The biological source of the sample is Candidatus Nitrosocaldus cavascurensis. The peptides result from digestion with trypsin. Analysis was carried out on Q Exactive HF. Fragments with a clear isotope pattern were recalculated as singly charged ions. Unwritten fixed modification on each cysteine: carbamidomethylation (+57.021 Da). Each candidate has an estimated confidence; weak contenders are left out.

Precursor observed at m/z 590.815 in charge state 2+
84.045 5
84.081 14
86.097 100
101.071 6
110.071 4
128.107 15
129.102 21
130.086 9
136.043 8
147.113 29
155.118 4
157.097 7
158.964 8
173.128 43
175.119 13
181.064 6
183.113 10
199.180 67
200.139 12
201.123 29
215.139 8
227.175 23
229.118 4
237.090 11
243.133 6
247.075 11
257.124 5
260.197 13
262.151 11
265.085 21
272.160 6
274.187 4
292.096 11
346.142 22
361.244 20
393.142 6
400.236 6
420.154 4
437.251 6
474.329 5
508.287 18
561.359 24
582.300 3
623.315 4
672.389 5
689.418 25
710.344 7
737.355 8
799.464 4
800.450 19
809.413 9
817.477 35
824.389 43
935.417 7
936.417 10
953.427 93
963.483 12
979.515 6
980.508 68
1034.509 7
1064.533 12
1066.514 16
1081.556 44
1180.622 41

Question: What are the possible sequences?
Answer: VTM[Dioxidation]QQSLTLK
Assignment confidence: 0.90

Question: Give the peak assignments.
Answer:
- Q-NH3 immonium, 84.05
- K-NH3 immonium, 84.08
- L/I immonium, 86.10
- Q immonium, 101.07
- y1-H2O, 129.10
- y1-NH3, 130.09
- y1, 147.11
- a2, 173.13
- b2-H2O, 183.11
- b2, 201.12
- internal LT, 215.14
- internal TM[Dioxidation]-CO, 237.09
- internal TM[Dioxidation]-H2O, 247.08
- internal QQ, 257.12
- y2, 260.20
- internal TM[Dioxidation], 265.09
- internal M[Dioxidation]Q, 292.10
- b3-H2O, 346.14
- y3, 361.24
- internal TM[Dioxidation]Q, 393.14
- y7-H2O++, 400.24
- internal M[Dioxidation]QQ, 420.15
- y4, 474.33
- y5, 561.36
- p-NH3++, 582.30
- y6-NH3, 672.39
- y6, 689.42
- y7-H2O, 799.46
- y7-NH3, 800.45
- y7, 817.48
- y8-NH3, 963.48
- y8, 980.51
- b9, 1034.51
- y9-NH3, 1064.53
- y9, 1081.56
- p, 1180.62

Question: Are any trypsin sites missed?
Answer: No missed sites.

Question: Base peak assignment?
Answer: The ion at m/z 86.097 is L/I immonium, corresponding to the immonium ion of leucine or isoleucine.

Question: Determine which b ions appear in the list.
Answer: b2 and b9.

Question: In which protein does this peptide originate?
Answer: Uncharacterized protein (NCAV_1162, A0A2K5ARU7), residues 121 to 130.